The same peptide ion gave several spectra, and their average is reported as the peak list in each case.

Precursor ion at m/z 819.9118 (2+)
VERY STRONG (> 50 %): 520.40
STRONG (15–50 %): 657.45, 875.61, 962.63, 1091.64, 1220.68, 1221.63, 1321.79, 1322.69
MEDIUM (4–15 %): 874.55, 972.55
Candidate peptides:
1. FVATEESFAHPIYK (confident)
Modified residues: none; Molecular formula: C78H111N17O22; Theoretical neutral mass: 1637.8090 Da; Explained intensity: 96%; Bond coverage: 7 of 13; Order not fixed by the main ion series: F1-A3, F8-A9, P11-K14
What each peak is:
520.40: y4
657.45: y5
875.61: y7
962.63: y8
1091.64: y9
1220.68: y10
1321.79: y11
1221.63: y10 iso1
1322.69: y11 iso1

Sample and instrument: Taxonomy: Zea mays. Fragmentation | HCD. Fragment masses are of low resolution, good to about 0.5 m/z.